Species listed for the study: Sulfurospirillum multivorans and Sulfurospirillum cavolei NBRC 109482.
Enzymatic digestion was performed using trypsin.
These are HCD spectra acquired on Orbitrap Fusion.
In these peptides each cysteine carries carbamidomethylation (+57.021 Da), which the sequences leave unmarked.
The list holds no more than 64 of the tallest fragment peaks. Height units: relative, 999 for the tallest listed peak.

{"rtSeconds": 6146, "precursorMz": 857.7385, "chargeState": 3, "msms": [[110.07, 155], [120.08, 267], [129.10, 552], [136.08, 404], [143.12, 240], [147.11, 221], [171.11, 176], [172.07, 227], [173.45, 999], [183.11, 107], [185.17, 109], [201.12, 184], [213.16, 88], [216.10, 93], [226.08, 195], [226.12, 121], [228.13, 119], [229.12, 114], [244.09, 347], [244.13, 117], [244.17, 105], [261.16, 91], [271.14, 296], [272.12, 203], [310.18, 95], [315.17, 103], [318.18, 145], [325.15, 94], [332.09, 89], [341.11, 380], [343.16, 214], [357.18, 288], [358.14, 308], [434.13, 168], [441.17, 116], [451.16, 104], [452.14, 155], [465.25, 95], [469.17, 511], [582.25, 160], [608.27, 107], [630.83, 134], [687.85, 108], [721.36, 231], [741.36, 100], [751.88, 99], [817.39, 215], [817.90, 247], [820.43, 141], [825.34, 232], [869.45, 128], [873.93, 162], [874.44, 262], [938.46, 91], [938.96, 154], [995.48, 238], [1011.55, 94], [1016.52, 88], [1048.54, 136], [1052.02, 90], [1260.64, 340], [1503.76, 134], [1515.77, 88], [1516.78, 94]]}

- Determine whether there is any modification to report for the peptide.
  Yes, as follows: cyclisation to pyroglutamate on the N-terminus.

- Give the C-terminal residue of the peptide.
  Lysine, written K.

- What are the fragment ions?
  147.11 [y1 +K] | 261.16 [y2 +N] | 318.18 [y3 +G] | 465.25 [y4 +F] | 741.36 [y6 +EF] | 869.45 [y7 +K] | 1016.52 [y8 +F] | 1260.64 [y10 +PF] | 630.83 [y10^2] | 687.85 [y11^2 +N] | 751.88 [y12^2 +Q] | 817.39 [y13^2 +M] | 873.93 [y14^2 +L] | 938.46 [y15^2 +E] | 995.48 [y16^2 +N] | 1052.02 [y17^2 +L] | 226.08 [b2 +[Gln->pyro-Glu]-QN] | 341.11 [b3 +D] | 469.17 [b4 +Q] | 582.25 [b5 +L] | 825.34 [b7 +NE] | 129.10 [y1-H2O] | 244.13 [y2-NH3] | 451.16 [b4-H2O] | 452.14 [b4-NH3] | 441.17 [a4] | 357.18 [internal DQL] | 358.14 [internal NDQ] | 120.08 [F immonium] | 817.90 [y13^2 isotope] | 874.44 [y14^2 isotope] | 938.96 [y15^2 isotope]

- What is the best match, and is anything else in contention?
  [Gln->pyro-Glu]-QNDQLNELMQNPFFKEFFGNK (99%)

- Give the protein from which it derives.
  Periplasmic serine endoprotease (SMUL_1965, A0AA86ALV4, Sulfurospirillum multivorans), residues 65 to 85.

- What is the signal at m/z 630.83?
  m/z 630.83, ion y10^2, the last 10 residues (PFFKEFFGNK), charge 2+.

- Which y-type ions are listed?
  y1, y2, y3, y4, y6, y7, y8, y10, y11, y12, y13, y14, y15, y16 and y17.